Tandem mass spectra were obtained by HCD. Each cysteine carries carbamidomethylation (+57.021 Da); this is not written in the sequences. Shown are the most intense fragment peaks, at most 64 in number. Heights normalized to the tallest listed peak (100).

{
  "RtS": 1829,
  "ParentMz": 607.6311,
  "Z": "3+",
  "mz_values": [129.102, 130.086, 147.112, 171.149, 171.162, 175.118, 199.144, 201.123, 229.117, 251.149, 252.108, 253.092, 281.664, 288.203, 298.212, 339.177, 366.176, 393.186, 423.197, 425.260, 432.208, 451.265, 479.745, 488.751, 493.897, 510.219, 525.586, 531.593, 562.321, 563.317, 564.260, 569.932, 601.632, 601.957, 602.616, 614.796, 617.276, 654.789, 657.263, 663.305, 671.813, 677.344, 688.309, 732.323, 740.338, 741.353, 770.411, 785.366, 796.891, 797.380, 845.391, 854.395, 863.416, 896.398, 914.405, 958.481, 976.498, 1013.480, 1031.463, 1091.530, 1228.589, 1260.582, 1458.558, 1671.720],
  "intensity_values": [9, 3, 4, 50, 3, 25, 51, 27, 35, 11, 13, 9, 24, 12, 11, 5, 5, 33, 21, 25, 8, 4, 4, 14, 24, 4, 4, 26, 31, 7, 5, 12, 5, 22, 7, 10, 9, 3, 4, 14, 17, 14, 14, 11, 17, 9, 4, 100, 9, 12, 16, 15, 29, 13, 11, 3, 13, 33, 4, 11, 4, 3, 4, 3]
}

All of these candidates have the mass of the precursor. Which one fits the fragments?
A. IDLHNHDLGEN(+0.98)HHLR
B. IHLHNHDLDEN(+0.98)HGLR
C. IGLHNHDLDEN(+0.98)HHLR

Candidate A: IDLHNHDLGEN(+0.98)HHLR.

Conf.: 99%
Explained peaks: 175.118 [y1], 201.123 [a2], 229.117 [b2], 251.149 [int(LH)], 252.108 [int(HN)], 253.092 [int(HD)], 281.664 [y4++], 288.203 [y2], 339.177 [y5++], 366.176 [int(DLH)], 423.197 [b7++], 425.260 [y3], 432.208 [y7++], 479.745 [b8++], 488.751 [y8++], 493.897 [y12+++], 531.593 [y13+++], 562.321 [y4], 564.260 [b10-NH3++], 569.932 [y14+++], 601.632 [precursor-H2O+++], 601.957 [precursor-NH3+++], 614.796 [y10++], 663.305 [y11-NH3++], 671.813 [y11++], 677.344 [y5], 740.338 [y12++], 796.891 [y13++], 845.391 [b7], 854.395 [y14++], 863.416 [y7], 958.481 [b8], 976.498 [y8], 1091.530 [y9], 1228.589 [y10]